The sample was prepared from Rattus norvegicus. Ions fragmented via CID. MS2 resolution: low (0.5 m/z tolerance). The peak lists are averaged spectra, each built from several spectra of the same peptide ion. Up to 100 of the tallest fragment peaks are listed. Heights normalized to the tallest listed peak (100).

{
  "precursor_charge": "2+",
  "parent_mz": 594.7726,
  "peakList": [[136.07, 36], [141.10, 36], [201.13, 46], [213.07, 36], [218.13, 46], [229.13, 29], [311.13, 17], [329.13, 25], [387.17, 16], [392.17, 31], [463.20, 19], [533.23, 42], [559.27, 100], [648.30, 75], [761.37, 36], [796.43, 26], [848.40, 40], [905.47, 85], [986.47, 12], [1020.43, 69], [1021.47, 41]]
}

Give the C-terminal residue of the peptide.
It is lysine (K).

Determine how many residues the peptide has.
A total of 12 residues.

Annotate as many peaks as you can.
141.10 = a(2) | 201.13 = y(2)-NH3 | 218.13 = y(2) | 329.13 = y(3)-H2O | 533.23 = y(5) | 559.27 = y(11) 2+ | 648.30 = y(6) | 761.37 = y(7) | 848.40 = y(8) | 905.47 = y(9) | 1020.43 = y(10) | 1021.47 = y(10) 13C

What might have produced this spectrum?
APDGSLDGEEAK
Confidence: very strong, 99%
Alternatives: none

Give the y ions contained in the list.
y2, y5, y6, y7, y8, y9, y10 and y11.

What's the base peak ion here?
The ion at m/z 559.27 is y(11) 2+, corresponding to the last 11 residues (PDGSLDGEEAK), charge 2+.